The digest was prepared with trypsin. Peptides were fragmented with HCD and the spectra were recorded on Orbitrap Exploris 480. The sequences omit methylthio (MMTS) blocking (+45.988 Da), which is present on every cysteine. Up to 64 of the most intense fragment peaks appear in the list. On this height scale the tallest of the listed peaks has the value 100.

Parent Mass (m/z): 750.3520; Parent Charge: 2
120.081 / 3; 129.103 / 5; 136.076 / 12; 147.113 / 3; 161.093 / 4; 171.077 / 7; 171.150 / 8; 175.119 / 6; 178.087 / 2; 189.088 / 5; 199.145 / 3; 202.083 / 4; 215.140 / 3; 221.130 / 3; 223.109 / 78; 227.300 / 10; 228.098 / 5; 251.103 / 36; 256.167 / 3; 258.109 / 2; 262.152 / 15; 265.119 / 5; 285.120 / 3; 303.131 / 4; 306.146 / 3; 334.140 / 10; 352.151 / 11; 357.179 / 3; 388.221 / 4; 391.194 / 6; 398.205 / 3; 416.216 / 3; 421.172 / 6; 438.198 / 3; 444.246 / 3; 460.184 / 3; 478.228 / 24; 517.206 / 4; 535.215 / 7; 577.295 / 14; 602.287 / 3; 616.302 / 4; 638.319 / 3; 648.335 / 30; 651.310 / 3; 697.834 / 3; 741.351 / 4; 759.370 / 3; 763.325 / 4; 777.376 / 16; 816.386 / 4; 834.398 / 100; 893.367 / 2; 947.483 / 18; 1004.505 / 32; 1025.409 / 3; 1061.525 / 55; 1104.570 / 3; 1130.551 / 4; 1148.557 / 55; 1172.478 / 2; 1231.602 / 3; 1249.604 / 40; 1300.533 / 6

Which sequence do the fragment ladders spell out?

At charge 2+, a precursor m/z of 750.3520 gives a neutral mass of 1498.689 Da.

For the y series, read from the C-terminus and start from water plus a proton (19.018):
y1 175.119: +156.101 = R
y2 262.152: +87.033 = S
y3 391.194: +129.042 = E
y4 478.228: +87.034 = S
y5 577.295: +99.067 = V
y6 648.335: +71.040 = A
y7 777.376: +129.041 = E
y8 834.398: +57.022 = G
y9 947.483: +113.085 = L/I
y10 1004.505: +57.022 = G
y11 1061.525: +57.020 = G
y12 1148.557: +87.032 = S
y13 1249.604: +101.047 = T
Subtract the last y ion from the whole peptide (MH+): 250.09 = a gap that fits S + Y (order open)

b series, N-terminal end first, starting from the mass of a proton (1.007):
b2 251.103: +250.096 = a gap that fits S + Y (order open)
b3 352.151: +101.048 = T

So far the sequence reads [250.096 Da]TSGGLGEAVSESR, with masses in place of the unread parts. Any L could be I.

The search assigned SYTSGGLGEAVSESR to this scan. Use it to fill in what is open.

The gap of 250.096 is SY, calculated 250.095.
Its calculated mass is 1498.690 Da, and the precursor gives 1498.689.

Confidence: confident
Explained peaks:
| m/z | ion |
|---|---|
| 175.119 | y1 |
| 262.152 | y2 |
| 391.194 | y3 |
| 478.228 | y4 |
| 577.295 | y5 |
| 648.335 | y6 |
| 777.376 | y7 |
| 834.398 | y8 |
| 947.483 | y9 |
| 1004.505 | y10 |
| 1061.525 | y11 |
| 1148.557 | y12 |
| 1249.604 | y13 |
| 251.103 | b2 |
| 352.151 | b3 |
| 759.370 | y7-H2O |
| 816.386 | y8-H2O |
| 1130.551 | y12-H2O |
| 1231.602 | y13-H2O |
| 616.302 | y13-H2O++ |
| 697.834 | y14-H2O++ |
| 334.140 | b3-H2O |
| 421.172 | b4-H2O |
| 535.215 | b6-H2O |
| 223.109 | a2 |
| 741.351 | precursor-H2O++ |
| 161.093 | internal TS-CO |
| 171.077 | internal TS-H2O |
| 189.088 | internal TS |
| 202.083 | internal SGG |
| 258.109 | internal GEA |
| 265.119 | internal YT |
| 303.131 | internal TSGG |
| 357.179 | internal GLGE |
| 136.076 | immonium Y |